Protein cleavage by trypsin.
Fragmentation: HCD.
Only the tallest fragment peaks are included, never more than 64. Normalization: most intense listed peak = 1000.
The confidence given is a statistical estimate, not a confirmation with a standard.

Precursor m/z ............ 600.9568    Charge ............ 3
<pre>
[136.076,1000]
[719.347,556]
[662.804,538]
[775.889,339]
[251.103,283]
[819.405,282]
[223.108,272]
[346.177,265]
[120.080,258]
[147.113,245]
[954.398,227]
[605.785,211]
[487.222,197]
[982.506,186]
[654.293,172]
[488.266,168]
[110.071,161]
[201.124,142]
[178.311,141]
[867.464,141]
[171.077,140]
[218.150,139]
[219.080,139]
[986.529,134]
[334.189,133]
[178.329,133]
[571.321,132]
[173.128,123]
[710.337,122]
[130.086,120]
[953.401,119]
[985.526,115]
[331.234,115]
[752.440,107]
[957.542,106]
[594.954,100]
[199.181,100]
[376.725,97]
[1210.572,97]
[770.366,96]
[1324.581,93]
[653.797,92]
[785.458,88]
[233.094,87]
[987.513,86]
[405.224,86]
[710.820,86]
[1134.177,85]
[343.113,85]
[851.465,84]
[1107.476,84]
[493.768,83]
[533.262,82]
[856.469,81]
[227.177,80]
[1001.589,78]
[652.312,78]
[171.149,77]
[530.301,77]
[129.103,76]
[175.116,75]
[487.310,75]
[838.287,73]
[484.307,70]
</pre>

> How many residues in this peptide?
15 residues long.

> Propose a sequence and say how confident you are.
YSLLNC(+125.05)DDHQGVLAK [high]

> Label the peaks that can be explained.
147.113 [y1 +K], 218.150 [y2 +A], 331.234 [y3 +L], 752.440 [y7], 376.725 [y7++], 867.464 [y8 +D], 982.506 [y9 +D], 1210.572 [y10 +C(+125.05)], 605.785 [y10++], 1324.581 [y11 +N], 662.804 [y11++], 719.347 [y12++ +L], 775.889 [y13++ +L], 819.405 [y14++ +S], 251.103 [b2 +YS], 129.103 [y1-H2O], 130.086 [y1-NH3], 201.124 [y2-NH3], 653.797 [y11-H2O++], 654.293 [y11-NH3++], 710.337 [y12-H2O++], 710.820 [y12-NH3++], 233.094 [b2-H2O], 346.177 [b3-H2O], 223.108 [a2], 594.954 [p-H2O+++], 199.181 [LL-CO internal], 227.177 [LL internal], 110.071 [H immonium], 136.076 [Y immonium]

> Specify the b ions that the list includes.
b2.

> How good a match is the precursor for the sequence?
The theoretical m/z is 600.9577, which gives an error of -1.5 ppm.

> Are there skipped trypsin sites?
Zero.